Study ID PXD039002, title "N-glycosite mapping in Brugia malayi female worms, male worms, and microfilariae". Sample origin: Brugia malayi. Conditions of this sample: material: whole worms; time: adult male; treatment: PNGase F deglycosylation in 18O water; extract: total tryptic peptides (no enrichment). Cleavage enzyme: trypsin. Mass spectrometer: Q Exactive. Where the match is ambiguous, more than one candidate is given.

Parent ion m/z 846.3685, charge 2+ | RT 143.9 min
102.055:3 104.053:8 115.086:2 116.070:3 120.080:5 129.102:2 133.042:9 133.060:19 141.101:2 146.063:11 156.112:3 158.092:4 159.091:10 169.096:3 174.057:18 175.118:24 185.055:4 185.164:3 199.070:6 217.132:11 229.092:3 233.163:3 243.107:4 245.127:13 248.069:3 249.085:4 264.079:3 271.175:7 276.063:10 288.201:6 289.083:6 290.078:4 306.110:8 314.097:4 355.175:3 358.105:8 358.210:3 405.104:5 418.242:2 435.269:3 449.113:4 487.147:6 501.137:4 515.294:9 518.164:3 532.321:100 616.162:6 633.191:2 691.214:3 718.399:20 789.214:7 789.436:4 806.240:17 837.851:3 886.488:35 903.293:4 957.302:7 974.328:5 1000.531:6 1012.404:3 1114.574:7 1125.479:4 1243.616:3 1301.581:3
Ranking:
1. (ac)-MDC(cam)ENNPAWPFLR (99%)
Elemental formula: C74H106N20O22S2 | Monoisotopic mass: 1690.7232 Da | Organism: Brugia malayi | Observed mass: 1690.722 Da | Stretches of unproven order: none
Peak labels: y4 at 532.321; y7 at 886.488; y1 at 175.118; y5 at 718.399; b1 at 174.057; b6 at 806.240; int PF at 245.127; int PF-CO at 217.132; a1 at 146.063; int DC(cam) at 276.063; imm W at 159.091; imm C(cam) at 133.042; y4-NH3 at 515.294; imm M at 104.053; y9 at 1114.574; b6-NH3 at 789.214; b8-NH3 at 957.302; y2-NH3 at 271.175; b2 at 289.083; y8 at 1000.531; y2 at 288.201; imm F at 120.080; b8 at 974.328; int DC(cam)E at 405.104; y1-NH3 at 158.092; b3 at 449.113; b7 at 903.293; int C(cam)E at 290.078; y6 at 789.436; int PA at 169.096; imm E at 102.055; prec-NH3^2+ at 837.851; int PAW at 355.175; y3 at 435.269; int DC(cam)-CO at 248.069; y10 at 1243.616; int NN at 229.092; int PFL at 358.210; int C(cam)ENN at 518.164; y3-NH3 at 418.242; int PA-CO at 141.101